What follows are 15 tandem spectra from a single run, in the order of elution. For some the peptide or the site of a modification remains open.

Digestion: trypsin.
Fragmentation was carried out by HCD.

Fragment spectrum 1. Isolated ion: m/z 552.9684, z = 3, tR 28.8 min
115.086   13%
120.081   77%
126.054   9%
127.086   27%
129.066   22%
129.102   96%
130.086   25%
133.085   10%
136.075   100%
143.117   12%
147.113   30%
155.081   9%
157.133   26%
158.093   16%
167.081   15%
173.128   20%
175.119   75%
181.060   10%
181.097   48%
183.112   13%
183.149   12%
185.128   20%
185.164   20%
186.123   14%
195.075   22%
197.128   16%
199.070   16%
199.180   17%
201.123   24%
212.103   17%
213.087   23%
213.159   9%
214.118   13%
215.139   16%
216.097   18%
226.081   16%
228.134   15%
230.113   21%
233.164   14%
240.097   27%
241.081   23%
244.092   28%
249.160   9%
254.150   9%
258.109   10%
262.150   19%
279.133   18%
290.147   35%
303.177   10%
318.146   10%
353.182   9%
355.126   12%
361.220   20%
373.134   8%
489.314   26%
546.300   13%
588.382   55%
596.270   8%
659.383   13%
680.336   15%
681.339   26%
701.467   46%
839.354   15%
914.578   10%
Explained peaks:
ion	m/z
y1-NH3+	158.09
y1+	175.12
a2+	230.11
b2-H2O+	240.10
b2-NH3+	241.08
b2+	258.11
y2+	262.15
b3-H2O+	353.18
int NEE-H2O	355.13
y3+	361.22
int NEE	373.13
y4+	489.31
y5+	588.38
b5-H2O+	596.27
y6+	701.47
b7-H2O+	839.35
y8+	914.58
Suggested sequence: QEINEENVIVKVSR
Probability correct: 99%
Next best: nothing close
Error: -0.5 ppm
Intensity explained: 28%
Cleavages seen: 8 of 13
Measured neutral mass: 1655.883 Da

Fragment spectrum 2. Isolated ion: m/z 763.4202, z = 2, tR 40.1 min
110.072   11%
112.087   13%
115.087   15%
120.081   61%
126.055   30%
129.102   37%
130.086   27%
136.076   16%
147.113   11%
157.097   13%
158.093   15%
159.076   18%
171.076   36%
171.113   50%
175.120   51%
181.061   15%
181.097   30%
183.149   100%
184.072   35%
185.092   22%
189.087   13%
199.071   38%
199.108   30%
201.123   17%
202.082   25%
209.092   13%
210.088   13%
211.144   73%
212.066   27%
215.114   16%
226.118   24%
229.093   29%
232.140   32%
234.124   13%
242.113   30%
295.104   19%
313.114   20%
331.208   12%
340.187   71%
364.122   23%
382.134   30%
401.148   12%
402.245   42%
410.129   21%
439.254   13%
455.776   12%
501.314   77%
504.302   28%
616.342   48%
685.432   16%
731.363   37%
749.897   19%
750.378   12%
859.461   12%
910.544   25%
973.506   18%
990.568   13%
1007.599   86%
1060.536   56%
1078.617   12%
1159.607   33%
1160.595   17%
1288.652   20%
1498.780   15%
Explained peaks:
ion	m/z
imm. R-NH3	112.09
y1-NH3+	158.09
y1+	175.12
b2-H2O+	185.09
y2-NH3+	215.11
y2+	232.14
b3-H2O+	242.11
y4+	402.25
y9++	455.78
y10++	504.30
y7+	685.43
y9+	910.54
y10-NH3+	990.57
y10+	1007.60
Suggested sequence: TTGTSAPPQGLLGLGR
Probability correct: 90%
Next best: nothing close
Error: -0.1 ppm
Intensity explained: 22%
Cleavages seen: 6 of 15
Measured neutral mass: 1524.826 Da
Probable co-eluting peptide: ESNNFPTPLEVSNKDDVAVGR [z=3] - y3+ 331.21, y5+ 501.31, y6+ 616.34, y7+ 731.36, y8+ 859.46, y9+ 973.51, y10+ 1060.54, y11+ 1159.61, y12+ 1288.65, y14+ 1498.78

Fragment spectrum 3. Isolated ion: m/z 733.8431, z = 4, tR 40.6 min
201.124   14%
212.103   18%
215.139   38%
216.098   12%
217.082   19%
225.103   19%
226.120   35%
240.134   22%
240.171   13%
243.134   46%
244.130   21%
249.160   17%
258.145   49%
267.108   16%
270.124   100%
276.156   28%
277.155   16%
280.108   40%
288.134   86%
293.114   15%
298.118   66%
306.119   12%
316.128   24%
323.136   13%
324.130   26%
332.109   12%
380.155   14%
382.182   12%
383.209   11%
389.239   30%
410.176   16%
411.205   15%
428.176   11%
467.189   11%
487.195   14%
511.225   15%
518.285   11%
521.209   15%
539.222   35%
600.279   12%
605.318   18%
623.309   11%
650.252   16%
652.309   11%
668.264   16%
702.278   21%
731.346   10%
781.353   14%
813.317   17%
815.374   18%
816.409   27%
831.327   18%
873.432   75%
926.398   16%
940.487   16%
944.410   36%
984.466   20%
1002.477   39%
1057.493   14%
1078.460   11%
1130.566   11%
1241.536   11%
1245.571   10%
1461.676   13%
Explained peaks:
ion	m/z
y2-H2O+	258.15
y2+	276.16
a2+	288.13
b2-H2O+	298.12
int GHE-H2O	306.12
b2+	316.13
int GHE	324.13
int TDD	332.11
y3+	389.24
b3-H2O+	411.21
int PNSE	428.18
int GHEY	487.20
y4+	518.29
y5+	605.32
y11++	623.31
y13++	731.35
y7+	816.41
y8+	873.43
y9-H2O+	984.47
y9+	1002.48
b9-H2O+	1078.46
y10+	1130.57
b10-H2O+	1241.54
y13+	1461.68
Suggested sequence: EWLESQGHEYIVTDDKEGPNSELEK
Probability correct: 90%
Next best: nothing close
Error: +0.8 ppm
Intensity explained: 43%
Cleavages seen: 11 of 24
Measured neutral mass: 2931.343 Da

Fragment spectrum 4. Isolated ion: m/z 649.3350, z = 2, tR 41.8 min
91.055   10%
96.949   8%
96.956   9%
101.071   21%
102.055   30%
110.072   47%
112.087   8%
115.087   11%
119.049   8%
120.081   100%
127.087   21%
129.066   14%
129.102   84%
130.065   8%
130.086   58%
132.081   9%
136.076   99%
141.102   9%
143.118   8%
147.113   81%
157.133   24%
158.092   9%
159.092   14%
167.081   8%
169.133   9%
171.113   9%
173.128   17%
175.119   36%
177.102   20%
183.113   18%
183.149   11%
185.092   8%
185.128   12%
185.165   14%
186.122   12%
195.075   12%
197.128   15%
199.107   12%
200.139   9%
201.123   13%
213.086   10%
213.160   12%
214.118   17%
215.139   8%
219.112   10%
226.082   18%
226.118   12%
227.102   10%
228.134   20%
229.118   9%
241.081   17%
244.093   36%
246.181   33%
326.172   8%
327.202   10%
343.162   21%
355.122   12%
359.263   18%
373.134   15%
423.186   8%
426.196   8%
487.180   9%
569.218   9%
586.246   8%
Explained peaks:
ion	m/z
imm. Q	101.07
imm. E	102.06
y1-H2O+	129.10
y1-NH3+	130.09
y1+	147.11
a2+	213.09
b2+	241.08
y2+	246.18
a3+	326.17
y3+	359.26
Suggested sequence: (-17.03)-QEINEENVIVK
Probability correct: 90%
Next best: nothing close
Error: -0.5 ppm
Intensity explained: 28%
Cleavages seen: 4 of 10
Measured neutral mass: 1296.655 Da

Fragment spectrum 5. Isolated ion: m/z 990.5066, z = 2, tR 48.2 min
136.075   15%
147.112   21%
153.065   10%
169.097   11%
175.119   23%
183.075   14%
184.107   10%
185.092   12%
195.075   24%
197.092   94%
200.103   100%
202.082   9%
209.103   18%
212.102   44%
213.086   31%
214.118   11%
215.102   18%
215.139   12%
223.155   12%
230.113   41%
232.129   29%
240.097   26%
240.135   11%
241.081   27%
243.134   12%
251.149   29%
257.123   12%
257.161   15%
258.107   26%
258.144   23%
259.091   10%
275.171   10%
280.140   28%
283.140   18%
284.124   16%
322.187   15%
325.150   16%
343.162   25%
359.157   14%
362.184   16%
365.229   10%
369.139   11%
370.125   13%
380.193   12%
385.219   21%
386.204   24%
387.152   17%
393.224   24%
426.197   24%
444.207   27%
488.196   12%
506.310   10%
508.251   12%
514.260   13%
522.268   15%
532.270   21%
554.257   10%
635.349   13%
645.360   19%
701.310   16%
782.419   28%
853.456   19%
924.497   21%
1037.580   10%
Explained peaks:
ion	m/z
y1+	147.11
b2-H2O+	197.09
b2+	215.10
y2-H2O+	257.16
y2-NH3+	258.14
y2+	275.17
int AAH	280.14
int AHL	322.19
b3-H2O+	325.15
b3+	343.16
int TQE	359.16
int HLE-H2O	362.18
int QEE-H2O	369.14
int HLE	380.19
y3-H2O+	385.22
y3-NH3+	386.20
int QEE	387.15
int LAAH	393.22
b4-H2O+	426.20
b4+	444.21
int TQEE	488.20
int HLEQ	508.25
y4-H2O+	514.26
y4+	532.27
b5-H2O+	554.26
y5+	645.36
b6+	701.31
y6+	782.42
y7+	853.46
y8+	924.50
y9+	1037.58
Suggested sequence: (+42.01)-TAQTQEELLAAHLEQQK
Probability correct: 99%
Next best: nothing close
Error: +1.3 ppm
Intensity explained: 49%
Cleavages seen: 12 of 16
Measured neutral mass: 1978.999 Da

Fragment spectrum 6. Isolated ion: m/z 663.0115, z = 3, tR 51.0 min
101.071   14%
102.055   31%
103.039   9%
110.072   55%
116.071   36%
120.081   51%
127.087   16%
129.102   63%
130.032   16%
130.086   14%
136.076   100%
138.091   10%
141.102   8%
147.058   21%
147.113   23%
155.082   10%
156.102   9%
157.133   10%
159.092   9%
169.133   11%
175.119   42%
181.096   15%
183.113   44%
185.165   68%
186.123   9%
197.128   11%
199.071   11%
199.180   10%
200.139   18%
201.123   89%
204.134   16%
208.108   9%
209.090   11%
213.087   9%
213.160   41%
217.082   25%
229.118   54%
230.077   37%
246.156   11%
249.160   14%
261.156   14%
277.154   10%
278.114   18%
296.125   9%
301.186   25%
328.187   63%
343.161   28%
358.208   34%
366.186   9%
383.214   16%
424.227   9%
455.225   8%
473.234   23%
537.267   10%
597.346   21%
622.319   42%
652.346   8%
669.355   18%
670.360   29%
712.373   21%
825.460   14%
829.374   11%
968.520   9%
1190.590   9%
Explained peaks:
ion	m/z
a1+	102.06
y1-H2O+	129.10
y1-NH3+	130.09
imm. Y	136.08
y1+	147.11
y2-H2O+	186.12
a2+	201.12
y2+	204.13
b2+	229.12
y3+	261.16
int YGG	278.11
int VLD	328.19
int LDN	343.16
y6+	622.32
y11++	652.35
y10+	1190.59
Suggested sequence: EVLDNLIYNYKPTYGGK
Probability correct: 99%
Next best: nothing close
Error: +1.4 ppm
Intensity explained: 38%
Cleavages seen: 7 of 16
Measured neutral mass: 1986.013 Da

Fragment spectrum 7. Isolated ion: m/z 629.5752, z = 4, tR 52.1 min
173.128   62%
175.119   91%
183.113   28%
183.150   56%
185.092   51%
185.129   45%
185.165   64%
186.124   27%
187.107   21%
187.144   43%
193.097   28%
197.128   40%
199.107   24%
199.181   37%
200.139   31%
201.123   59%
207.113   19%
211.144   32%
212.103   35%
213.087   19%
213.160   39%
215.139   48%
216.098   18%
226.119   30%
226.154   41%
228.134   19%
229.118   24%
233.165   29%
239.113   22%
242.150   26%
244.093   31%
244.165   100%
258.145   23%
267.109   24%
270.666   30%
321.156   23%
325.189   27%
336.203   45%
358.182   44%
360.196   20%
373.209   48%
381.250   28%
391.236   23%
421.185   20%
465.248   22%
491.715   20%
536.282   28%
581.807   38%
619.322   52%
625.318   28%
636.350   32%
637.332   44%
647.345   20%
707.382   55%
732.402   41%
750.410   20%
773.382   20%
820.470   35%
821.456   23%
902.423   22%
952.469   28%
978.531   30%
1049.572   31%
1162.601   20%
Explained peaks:
ion	m/z
y2-H2O+	226.15
y2+	244.17
int PLN	325.19
b3+	336.20
y3+	391.24
b4+	465.25
b5+	536.28
y9++	581.81
b6-H2O+	619.32
y10++	625.32
b6+	637.33
b7-H2O+	732.40
b7+	750.41
b8+	821.46
y7+	952.47
y9+	1162.60
Suggested sequence: VVHEATIAAGGYPSPLNYHFFPK
Probability correct: 99%
Next best: nothing close
Error: +0.8 ppm
Intensity explained: 26%
Cleavages seen: 11 of 22
Measured neutral mass: 2514.272 Da

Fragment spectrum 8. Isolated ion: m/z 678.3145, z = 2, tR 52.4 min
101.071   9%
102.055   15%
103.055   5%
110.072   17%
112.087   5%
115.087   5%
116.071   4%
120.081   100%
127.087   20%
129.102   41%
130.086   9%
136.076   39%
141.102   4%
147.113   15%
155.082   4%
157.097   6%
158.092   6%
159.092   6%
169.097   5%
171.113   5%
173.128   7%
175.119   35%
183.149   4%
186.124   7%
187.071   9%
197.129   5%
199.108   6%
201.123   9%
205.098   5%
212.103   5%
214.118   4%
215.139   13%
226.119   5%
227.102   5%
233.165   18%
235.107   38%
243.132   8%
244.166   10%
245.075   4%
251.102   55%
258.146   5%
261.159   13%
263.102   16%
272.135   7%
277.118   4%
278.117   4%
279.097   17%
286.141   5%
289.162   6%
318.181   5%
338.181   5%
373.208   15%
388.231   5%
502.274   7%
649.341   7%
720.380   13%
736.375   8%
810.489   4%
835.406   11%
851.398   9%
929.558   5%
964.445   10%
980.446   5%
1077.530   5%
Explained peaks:
ion	m/z
imm. E	102.06
imm. R-NH3	112.09
imm. F	120.08
imm. Y	136.08
y1-NH3+	158.09
y1+	175.12
int NV-CO	186.12
int DA	187.07
int NV	214.12
int LE-CO	215.14
int LE	243.13
int ED	245.08
a2+	251.10
y2-NH3+	272.14
b2+	279.10
y2+	289.16
y3+	388.23
y4+	502.27
y5+	649.34
y6+	720.38
y7+	835.41
y8+	964.45
y9+	1077.53
Suggested sequence: DYLEDAFNVNR
Probability correct: 99%
Next best: nothing close
Error: -0.7 ppm
Intensity explained: 51%
Cleavages seen: 9 of 10
Measured neutral mass: 1354.614 Da

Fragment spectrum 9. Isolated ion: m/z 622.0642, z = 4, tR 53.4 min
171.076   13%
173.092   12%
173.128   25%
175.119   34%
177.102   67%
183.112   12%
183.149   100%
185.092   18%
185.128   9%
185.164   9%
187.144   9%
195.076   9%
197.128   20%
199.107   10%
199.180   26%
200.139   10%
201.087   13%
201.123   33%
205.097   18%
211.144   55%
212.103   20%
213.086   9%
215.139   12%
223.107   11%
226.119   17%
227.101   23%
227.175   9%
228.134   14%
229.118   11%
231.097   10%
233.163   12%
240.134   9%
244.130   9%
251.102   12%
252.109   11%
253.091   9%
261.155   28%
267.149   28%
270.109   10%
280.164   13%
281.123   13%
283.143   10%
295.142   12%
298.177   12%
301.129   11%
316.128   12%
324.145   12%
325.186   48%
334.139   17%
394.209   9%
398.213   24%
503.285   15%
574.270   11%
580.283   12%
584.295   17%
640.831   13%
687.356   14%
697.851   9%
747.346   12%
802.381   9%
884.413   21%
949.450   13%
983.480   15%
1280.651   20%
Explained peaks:
ion	m/z
a2+	177.10
b2+	205.10
y2-NH3+	244.13
y2+	261.16
int PSI-H2O	280.16
int PSI	298.18
int PLN	325.19
y3+	398.21
y4+	584.30
y10++	640.83
y11++	697.85
y5+	747.35
y6+	884.41
y7+	983.48
y10+	1280.65
Suggested sequence: GFYSTEPVPLNPSIVHYWHNK
Probability correct: 90%
Next best: nothing close
Error: +2.0 ppm
Intensity explained: 28%
Cleavages seen: 9 of 20
Measured neutral mass: 2484.228 Da

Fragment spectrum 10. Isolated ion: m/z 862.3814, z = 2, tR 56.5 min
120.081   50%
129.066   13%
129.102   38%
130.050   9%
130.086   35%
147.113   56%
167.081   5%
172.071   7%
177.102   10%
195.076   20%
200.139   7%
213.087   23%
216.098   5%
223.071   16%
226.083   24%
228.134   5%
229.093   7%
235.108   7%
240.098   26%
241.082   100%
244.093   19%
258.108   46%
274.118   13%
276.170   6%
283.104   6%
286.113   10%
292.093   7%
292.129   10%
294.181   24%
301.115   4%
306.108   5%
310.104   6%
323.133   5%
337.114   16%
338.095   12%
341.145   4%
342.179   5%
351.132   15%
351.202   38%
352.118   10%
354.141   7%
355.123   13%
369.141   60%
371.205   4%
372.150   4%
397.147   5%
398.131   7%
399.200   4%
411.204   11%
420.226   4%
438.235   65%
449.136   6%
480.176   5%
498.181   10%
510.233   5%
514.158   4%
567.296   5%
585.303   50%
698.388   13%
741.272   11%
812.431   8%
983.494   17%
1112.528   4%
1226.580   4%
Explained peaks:
ion	m/z
imm. F	120.08
y1-H2O+	129.10
y1-NH3+	130.09
y1+	147.11
int GN	172.07
int NI-CO	200.14
a2+	213.09
int EN-CO	216.10
b2-H2O+	223.07
int EN-H2O	226.08
int NI	228.13
int NN	229.09
int FS	235.11
int EQ-H2O	240.10
b2+	241.08
int EN	244.09
int EQ	258.11
int FSG-H2O	274.12
y2-H2O+	276.17
int NEG-H2O	283.10
int GNN	286.11
int FSG	292.13
y2+	294.18
int NEG	301.12
a3+	341.15
int NNI	342.18
b3-H2O+	351.13
y3+	351.20
b3-NH3+	352.12
int QEN-H2O	354.14
b3+	369.14
int QEN	372.15
int GNNI	399.20
y4-H2O+	420.23
y4+	438.24
b4-H2O+	480.18
b4+	498.18
y5-H2O+	567.30
y5+	585.30
y6+	698.39
b6+	741.27
y7+	812.43
y9+	983.49
y10+	1112.53
y11+	1226.58
Suggested sequence: (-17.03)-QEQENEGNNIFSGFK
Probability correct: 99%
Next best: nothing close
Error: -0.2 ppm
Intensity explained: 84%
Cleavages seen: 12 of 14
Measured neutral mass: 1722.748 Da

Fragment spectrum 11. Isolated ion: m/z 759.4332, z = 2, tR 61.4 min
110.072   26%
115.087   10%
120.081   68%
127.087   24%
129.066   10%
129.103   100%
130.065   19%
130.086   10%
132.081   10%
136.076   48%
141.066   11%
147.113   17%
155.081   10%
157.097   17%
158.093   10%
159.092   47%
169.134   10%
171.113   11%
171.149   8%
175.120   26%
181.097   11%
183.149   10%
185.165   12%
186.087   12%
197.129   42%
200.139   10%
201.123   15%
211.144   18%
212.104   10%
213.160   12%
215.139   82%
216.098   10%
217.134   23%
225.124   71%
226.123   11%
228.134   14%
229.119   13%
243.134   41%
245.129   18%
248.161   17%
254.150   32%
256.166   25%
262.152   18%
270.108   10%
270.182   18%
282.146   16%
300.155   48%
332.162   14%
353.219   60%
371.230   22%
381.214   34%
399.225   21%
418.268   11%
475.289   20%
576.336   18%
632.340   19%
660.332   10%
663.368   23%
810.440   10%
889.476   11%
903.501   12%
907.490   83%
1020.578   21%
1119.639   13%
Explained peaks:
ion	m/z
imm. F	120.08
y1-H2O+	129.10
y1-NH3+	130.09
y1+	147.11
int GV	157.10
int LG	171.11
int LP-CO	183.15
int VL-CO	185.17
int LP	211.14
int VL	213.16
a2+	215.14
int TGG	216.10
int PF-CO	217.13
b2-H2O+	225.12
int GGL	228.13
b2+	243.13
int PF	245.13
y2+	248.16
int GVV	256.17
int LGV	270.18
b3-H2O+	282.15
b3+	300.16
int PFS	332.16
a4+	371.23
b4-H2O+	381.21
b4+	399.23
y4+	418.27
y5+	475.29
y6+	576.34
y7+	663.37
y8+	810.44
y9-H2O+	889.48
y9+	907.49
y10+	1020.58
y11+	1119.64
Suggested sequence: ELGVVLPFSTGGLTK
Probability correct: 99%
Next best: nothing close
Error: +1.2 ppm
Intensity explained: 63%
Cleavages seen: 12 of 14
Measured neutral mass: 1516.852 Da

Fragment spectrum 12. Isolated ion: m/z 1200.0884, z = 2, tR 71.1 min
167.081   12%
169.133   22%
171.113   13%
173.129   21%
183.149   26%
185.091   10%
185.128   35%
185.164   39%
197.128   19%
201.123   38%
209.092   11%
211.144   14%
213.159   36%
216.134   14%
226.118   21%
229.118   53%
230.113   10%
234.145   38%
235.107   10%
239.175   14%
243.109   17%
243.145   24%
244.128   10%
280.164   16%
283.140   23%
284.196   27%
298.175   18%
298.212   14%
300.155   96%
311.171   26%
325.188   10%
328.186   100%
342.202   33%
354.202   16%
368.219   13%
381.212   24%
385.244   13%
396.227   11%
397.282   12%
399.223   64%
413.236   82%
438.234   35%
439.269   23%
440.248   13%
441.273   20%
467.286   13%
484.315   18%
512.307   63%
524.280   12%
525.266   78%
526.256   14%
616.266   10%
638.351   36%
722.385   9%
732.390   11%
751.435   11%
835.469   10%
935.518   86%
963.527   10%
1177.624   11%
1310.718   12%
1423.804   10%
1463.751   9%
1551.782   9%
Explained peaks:
ion	m/z
a2+	173.13
b2+	201.12
y7+	732.39
Suggested sequence: SINPIFDNDVYEFLGVENSVK
Probability correct: 60%
Next best: LDLMMKSGMFEEIAEFHRSK (10%); anything else (30%)
Measured neutral mass: 2398.162 Da
Probable co-eluting peptide: VLDLAIPVNKPGQLQSFLLSGTQNQPSLLSGFSK [z=3] - b2+ 213.16, y2+ 234.15, b3+ 328.19, y3+ 381.21, y4+ 438.23, b4+ 441.27, b5+ 512.31, y5+ 525.27, y6+ 638.35, y7+ 751.44, y9+ 935.52, y11+ 1177.62, y14+ 1463.75

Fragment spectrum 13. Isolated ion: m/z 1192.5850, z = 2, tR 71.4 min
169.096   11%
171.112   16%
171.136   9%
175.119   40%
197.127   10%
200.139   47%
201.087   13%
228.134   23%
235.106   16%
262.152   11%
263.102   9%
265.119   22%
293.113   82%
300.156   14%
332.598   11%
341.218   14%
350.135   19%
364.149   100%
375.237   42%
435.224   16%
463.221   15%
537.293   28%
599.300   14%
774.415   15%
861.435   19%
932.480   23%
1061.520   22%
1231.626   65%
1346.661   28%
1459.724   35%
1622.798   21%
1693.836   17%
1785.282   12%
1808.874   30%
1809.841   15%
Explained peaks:
ion	m/z
int AV	171.11
y1+	175.12
int LN-CO	200.14
int EA	201.09
int LN	228.13
int AY	235.11
y2+	262.15
a2+	265.12
b2+	293.11
int EAV	300.16
int DAY	350.14
b3+	364.15
y3+	375.24
a4+	435.22
b4+	463.22
y7+	774.42
y8+	861.44
y9+	932.48
y10+	1061.52
y12+	1231.63
y13+	1346.66
y14+	1459.72
y15+	1622.80
y16+	1693.84
y17+	1808.87
Suggested sequence: YEAVIDAYLDGLEASGLNDLSR
Probability correct: 99%
Next best: nothing close
Error: +0.5 ppm
Intensity explained: 85%
Cleavages seen: 16 of 21
Measured neutral mass: 2383.155 Da

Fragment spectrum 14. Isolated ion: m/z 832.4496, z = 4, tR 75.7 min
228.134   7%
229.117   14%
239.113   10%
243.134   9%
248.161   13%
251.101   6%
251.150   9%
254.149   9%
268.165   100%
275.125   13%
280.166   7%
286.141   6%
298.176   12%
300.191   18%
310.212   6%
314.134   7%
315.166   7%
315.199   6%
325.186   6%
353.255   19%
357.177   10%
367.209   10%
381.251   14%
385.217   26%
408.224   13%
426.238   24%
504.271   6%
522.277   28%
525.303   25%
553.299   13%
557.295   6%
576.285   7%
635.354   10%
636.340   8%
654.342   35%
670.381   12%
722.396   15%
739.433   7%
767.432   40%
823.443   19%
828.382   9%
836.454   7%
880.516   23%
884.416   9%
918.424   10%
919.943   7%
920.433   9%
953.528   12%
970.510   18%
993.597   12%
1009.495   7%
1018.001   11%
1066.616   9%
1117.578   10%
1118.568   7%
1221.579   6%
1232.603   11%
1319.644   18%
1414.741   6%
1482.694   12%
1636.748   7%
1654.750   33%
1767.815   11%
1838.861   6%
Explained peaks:
ion	m/z
y2+	248.16
int PVA	268.17
int PLS-H2O	280.17
int IGD	286.14
int PLS	298.18
b3+	300.19
int LVP	310.21
int SQV	315.17
int QVE	357.18
y3-H2O+	367.21
int LPVA	381.25
y3+	385.22
int PLSQ	426.24
y4-H2O+	504.27
y4+	522.28
int PLSQV	525.30
int PVAIGD	553.30
y5+	635.35
int PLSQVE	654.34
y6+	722.40
y7+	823.44
y15++	884.42
y16++	919.94
b9+	953.53
y8+	970.51
y18-NH3++	1009.50
y18++	1018.00
b10+	1066.62
y9+	1117.58
y10+	1232.60
y11+	1319.64
y12+	1482.69
y14-H2O+	1636.75
y14+	1654.75
y15+	1767.82
y16+	1838.86
Suggested sequence: SLVPLSQVELLLPVAIGDYSDFFTSLHHTK
Probability correct: 99%
Next best: nothing close
Error: +2.8 ppm
Intensity explained: 66%
Cleavages seen: 18 of 29
Measured neutral mass: 3325.769 Da

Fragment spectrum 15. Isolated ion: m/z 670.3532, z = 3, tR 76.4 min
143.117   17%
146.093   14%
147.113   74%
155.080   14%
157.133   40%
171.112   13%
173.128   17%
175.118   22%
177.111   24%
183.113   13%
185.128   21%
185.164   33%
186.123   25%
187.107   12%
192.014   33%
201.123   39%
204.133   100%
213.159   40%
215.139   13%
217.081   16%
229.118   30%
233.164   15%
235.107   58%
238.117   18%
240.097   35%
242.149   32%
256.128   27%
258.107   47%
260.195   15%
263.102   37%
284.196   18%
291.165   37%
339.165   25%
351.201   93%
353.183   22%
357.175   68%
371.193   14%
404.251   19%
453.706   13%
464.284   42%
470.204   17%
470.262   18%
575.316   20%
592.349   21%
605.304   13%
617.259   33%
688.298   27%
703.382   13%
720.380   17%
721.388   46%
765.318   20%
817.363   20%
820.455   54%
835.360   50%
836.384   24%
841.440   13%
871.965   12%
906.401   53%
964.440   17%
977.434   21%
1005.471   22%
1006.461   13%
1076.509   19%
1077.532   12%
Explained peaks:
ion	m/z
y1+	147.11
y2-H2O+	186.12
y2-NH3+	187.11
y2+	204.13
int PGT-H2O	238.12
int AVA	242.15
int PGT	256.13
int VAI	284.20
int VEQ-H2O	339.17
y3+	351.20
int EQL-H2O	353.18
int VEQ	357.18
int EQL	371.19
y4+	464.28
int IVEQ	470.26
y5-NH3+	575.32
y5+	592.35
int PGTTME	617.26
b7+	688.30
y6-H2O+	703.38
y6+	721.39
b8-H2O+	817.36
y7+	820.46
b8+	835.36
b9+	906.40
b10+	1005.47
b11+	1076.51
Suggested sequence: APGTTMEFAVAIVEQLFGK
Probability correct: 99%
Next best: nothing close
Error: +1.9 ppm
Intensity explained: 53%
Cleavages seen: 12 of 18
Measured neutral mass: 2008.038 Da